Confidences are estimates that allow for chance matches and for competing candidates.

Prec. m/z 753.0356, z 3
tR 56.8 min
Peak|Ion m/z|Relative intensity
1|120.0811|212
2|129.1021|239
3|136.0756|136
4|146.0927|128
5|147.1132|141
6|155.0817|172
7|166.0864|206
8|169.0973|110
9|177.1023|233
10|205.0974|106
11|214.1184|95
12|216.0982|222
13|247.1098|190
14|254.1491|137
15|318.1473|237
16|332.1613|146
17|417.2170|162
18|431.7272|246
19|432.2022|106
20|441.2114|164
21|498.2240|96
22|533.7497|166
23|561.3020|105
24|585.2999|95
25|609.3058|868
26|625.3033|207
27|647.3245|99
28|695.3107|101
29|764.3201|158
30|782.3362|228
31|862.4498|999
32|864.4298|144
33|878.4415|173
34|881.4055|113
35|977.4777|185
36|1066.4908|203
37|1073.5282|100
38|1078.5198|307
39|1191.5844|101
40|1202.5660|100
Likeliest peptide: VM[Oxidation]AVYDSVNAITDPGVPAYMK (very high)
Chemical formula: C100H157N23O32S2 | Monoisotopic mass: 2256.0806 Da | Error: +1.9 ppm | Backbone bonds with an ion: 13 of 20 | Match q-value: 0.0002 | Neutral mass: 2256.085 Da | Order not shown by the fragments: V1-M2, Y5-D6, N9-A10, P14-V16, P17-A18, Y19-M20
Ion assignments: [(147.1132, "y(1) +K"), (441.2114, "y(3) +YM"), (609.3058, "y(5) +PA"), (862.4498, "y(8) +PGV"), (431.7272, "y(8)++"), (977.4777, "y(9) +D"), (1078.5198, "y(10) +T"), (1191.5844, "y(11) +I"), (247.1098, "b(2) +VM[Oxidation]"), (318.1473, "b(3) +A"), (417.2170, "b(4) +V"), (695.3107, "b(6) +YD"), (782.3362, "b(7) +S"), (881.4055, "b(8) +V"), (1066.4908, "b(10) +NA"), (129.1021, "y(1)-H2O"), (254.1491, "b(3)-CH4SO"), (764.3201, "b(7)-H2O"), (155.0817, "internal PG"), (169.0973, "internal PA"), (214.1184, "internal VN"), (332.1613, "internal PAY"), (585.2999, "internal PGVPAY"), (136.0756, "Y immonium")]

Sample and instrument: Proteolytic enzyme: trypsin. Dissociation method: HCD.